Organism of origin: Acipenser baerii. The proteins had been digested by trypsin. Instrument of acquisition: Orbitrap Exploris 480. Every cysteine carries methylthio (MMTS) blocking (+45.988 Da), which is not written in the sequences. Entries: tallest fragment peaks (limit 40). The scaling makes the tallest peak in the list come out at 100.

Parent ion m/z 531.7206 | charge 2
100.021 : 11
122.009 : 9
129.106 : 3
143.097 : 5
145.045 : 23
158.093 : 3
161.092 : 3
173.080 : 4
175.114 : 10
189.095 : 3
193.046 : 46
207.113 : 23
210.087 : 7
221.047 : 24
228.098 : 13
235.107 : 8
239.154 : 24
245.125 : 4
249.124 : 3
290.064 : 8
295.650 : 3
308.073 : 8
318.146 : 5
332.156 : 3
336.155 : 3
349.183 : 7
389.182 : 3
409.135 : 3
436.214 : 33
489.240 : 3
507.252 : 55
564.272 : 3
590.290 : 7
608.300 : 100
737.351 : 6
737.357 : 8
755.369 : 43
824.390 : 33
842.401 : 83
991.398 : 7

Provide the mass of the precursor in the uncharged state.
With 1.00728 as the proton mass, (m/z − 1.00728) × 2 = 1061.427 Da.

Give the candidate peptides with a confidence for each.
ACSFTASSSR (99%)

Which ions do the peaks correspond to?
158.09 [y1-NH3+]; 193.05 [a2+]; 207.11 [internal SF-CO]; 235.11 [internal SF]; 245.13 [y2-NH3+]; 249.12 [internal FT]; 290.06 [b3-H2O+]; 295.65 [y6-H2O++]; 308.07 [b3+]; 318.15 [internal SFT-H2O]; 332.16 [y3-NH3+]; 336.16 [internal SFT]; 349.18 [y3+]; 436.21 [y4+]; 489.24 [y5-H2O+]; 507.25 [y5+]; 590.29 [y6-H2O+]; 608.30 [y6+]; 737.36 [y7-H2O+]; 755.37 [y7+]; 824.39 [y8-H2O+]; 842.40 [y8+]; 991.40 [y9+]